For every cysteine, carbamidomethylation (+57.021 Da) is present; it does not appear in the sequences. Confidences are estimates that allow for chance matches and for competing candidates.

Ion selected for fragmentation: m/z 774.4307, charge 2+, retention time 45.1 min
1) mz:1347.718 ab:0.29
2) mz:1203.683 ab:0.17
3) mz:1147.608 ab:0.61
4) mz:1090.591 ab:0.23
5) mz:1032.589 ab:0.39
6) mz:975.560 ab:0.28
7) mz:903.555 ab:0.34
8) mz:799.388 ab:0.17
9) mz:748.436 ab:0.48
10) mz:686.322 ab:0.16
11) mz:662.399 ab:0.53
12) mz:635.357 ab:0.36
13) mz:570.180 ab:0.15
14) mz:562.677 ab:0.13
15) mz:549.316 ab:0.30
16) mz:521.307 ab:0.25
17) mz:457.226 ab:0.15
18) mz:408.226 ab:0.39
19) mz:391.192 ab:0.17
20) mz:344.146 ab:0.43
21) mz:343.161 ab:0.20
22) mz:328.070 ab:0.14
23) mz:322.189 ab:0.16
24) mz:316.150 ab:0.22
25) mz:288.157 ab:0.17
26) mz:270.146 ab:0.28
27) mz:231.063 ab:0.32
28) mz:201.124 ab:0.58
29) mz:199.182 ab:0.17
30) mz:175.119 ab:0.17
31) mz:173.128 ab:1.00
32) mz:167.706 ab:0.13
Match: SLSLDEQIINLFR
Reliability: 99%
Mods: none
Theoretical neutral mass: 1546.8355 Da
Intensity explained: 53%
Backbone bonds with an ion: 9 of 12
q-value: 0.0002
Order not fixed by the main ion series: S1-L2, Q7-I8, N10-L11
Peak annotations:
  175.119 y1 +R
  322.189 y2 +F
  549.316 y4 +NL
  662.399 y5 +I
  903.555 y7 +QI
  1032.589 y8 +E
  1147.608 y9 +D
  1347.718 y11 +SL
  201.124 b2 +SL
  288.157 b3 +S
  270.146 b3-H2O
  173.128 a2
  316.150 int. SLD

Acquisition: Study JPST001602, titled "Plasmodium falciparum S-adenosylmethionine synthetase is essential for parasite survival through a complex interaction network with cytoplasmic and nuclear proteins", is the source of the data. Experimental condition: organism: Plasmodium falciparum; strain: NF54; extract: streptavidin pull-down of biotinylated proteins; method: nanoLC-MS/MS Orbitrap Exploris 480 DDA positive mode. The sample was digested using trypsin. How were the ions fragmented? By HCD.